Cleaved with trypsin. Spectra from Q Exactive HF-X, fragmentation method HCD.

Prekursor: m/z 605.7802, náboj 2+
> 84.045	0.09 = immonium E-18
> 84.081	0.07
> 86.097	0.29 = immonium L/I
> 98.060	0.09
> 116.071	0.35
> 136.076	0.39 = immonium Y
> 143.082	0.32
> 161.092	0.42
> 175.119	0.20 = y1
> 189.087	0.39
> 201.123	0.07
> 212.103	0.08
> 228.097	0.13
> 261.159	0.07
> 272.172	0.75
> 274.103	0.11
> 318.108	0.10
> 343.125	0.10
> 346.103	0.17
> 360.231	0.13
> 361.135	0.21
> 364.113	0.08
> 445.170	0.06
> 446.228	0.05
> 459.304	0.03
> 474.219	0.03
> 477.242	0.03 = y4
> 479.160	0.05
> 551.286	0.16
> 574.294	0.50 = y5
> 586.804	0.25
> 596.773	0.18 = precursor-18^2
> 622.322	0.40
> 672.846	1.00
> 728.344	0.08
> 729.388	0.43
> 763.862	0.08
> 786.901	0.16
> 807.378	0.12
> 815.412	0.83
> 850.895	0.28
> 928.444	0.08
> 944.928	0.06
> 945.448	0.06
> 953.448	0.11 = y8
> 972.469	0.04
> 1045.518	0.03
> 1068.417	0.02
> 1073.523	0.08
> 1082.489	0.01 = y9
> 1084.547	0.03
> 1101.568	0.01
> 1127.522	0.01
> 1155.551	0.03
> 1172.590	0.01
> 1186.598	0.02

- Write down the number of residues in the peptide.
  It has 10 residues.

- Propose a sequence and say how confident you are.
  QECYIPNTSR
Estimated probability: 0.98
Also possible: none

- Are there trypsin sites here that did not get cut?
  No missed cleavages.

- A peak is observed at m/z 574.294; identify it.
  The peak at m/z 574.294 is the ion y5, which here means the last 5 residues (PNTSR), charge 1+.

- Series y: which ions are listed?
  y1, y4, y5, y8 and y9.